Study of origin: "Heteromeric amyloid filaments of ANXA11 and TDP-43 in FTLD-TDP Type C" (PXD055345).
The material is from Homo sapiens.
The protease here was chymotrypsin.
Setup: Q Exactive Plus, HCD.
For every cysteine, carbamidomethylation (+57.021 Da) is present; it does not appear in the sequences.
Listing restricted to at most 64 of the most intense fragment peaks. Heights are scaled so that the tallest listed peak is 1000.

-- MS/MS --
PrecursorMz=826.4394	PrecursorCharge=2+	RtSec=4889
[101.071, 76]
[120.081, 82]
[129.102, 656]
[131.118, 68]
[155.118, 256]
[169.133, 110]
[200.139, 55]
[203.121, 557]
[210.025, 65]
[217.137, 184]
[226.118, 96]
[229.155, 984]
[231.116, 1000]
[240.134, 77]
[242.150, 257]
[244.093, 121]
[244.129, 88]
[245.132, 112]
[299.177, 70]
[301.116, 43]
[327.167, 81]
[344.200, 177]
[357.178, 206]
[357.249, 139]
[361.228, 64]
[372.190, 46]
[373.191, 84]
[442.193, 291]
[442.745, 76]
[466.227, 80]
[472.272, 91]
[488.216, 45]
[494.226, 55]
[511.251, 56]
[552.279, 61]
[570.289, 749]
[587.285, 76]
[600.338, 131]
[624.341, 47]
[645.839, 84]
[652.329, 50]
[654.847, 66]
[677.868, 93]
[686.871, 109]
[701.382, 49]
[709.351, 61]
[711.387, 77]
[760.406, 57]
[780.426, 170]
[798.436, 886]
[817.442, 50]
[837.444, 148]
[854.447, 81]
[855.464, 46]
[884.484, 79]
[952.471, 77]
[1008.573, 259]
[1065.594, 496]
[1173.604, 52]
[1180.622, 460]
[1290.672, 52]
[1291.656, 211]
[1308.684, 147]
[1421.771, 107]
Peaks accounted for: 101.071 (imm. Q), 203.121 (a2), 217.137 (int(MI-28)), 229.155 (y2), 231.116 (b2), 242.150 (int(IQ)), 244.093 (int(QD)), 244.129 (int(DK)), 245.132 (int(MI)), 301.116 (int(QDG)), 327.167 (int(PTGA)), 344.200 (b3), 357.178 (int(IQD)), 357.249 (y3), 372.190 (int(GADK)), 373.191 (int(MIQ)), 442.193 (int(PTGAD)), 472.272 (y4), 488.216 (int(MIQD)), 570.289 (int(PTGADK)), 587.285 (b5), 600.338 (y6), 645.839 (y13-18^2+), 654.847 (y13^2+), 701.382 (y7), 711.387 (y14^2+), 780.426 (y8-18), 798.436 (y8), 817.442 (precursor-18^2+), 854.447 (b8), 1008.573 (y10), 1065.594 (y11), 1290.672 (y13-18), 1291.656 (y13-17), 1308.684 (y13), 1421.771 (y14)
Suggested sequence: VMIQDGPLPTGADKPL, very strong
PTMs: none
Molecular formula: C73H122N18O23S
Calculated mass: 1650.8651 Da
Error: -0.5 ppm
Intensity explained: 72%
Bond coverage: 10 of 15
Species: Homo sapiens
Precursor neutral mass: 1650.864 Da
Specificity: one end was not made by the enzyme
Stretches of unproven order: V1-M2, Q4-D5, P7-L8, G11-A12, P15-L16